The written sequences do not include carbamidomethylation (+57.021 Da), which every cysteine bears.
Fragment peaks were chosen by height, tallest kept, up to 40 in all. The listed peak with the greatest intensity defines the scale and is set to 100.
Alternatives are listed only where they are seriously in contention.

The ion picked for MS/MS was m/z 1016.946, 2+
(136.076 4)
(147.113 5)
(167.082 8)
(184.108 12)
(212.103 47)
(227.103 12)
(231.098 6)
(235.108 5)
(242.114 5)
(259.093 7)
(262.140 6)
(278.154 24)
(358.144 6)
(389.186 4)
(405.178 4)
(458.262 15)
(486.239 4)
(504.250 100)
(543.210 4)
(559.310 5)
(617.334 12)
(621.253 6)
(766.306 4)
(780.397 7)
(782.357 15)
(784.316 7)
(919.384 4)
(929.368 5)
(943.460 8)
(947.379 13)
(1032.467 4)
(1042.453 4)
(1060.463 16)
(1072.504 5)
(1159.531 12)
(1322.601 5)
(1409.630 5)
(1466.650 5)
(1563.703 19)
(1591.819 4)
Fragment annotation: 136.076 = imm(Y); 147.113 = y1; 184.108 = int. PN-CO; 212.103 = int. PN; 227.103 = int. EP; 231.098 = a2; 242.114 = int. PGS; 259.093 = b2; 278.154 = y2; 358.144 = int. PEM; 389.186 = y3-H2O; 405.178 = int. PGSY; 486.239 = y4-H2O; 504.250 = y4; 543.210 = int. YSEY; 617.334 = y5; 621.253 = int. PGSYSE; 780.397 = y6; 782.357 = y13^2; 943.460 = y7; 1072.504 = y8; 1159.531 = y9; 1322.601 = y10; 1409.630 = y11; 1466.650 = y12; 1563.703 = y13
Possible identities:
1. EEPNPGSYSEYYIPEMK (prob. 99%)
Elemental formula: C91H129N19O32S
Monoisotopic mass: 2031.8772 Da
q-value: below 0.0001
Stretches of unproven order: P3-N4, P14-E15

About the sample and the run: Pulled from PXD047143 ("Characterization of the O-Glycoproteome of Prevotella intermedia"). The sample was obtained from Prevotella intermedia ATCC 25611 = DSM 20706. The sample: strain: ATCC 25611. The protease here was trypsin. The mass spectrometer was Orbitrap Fusion Lumos.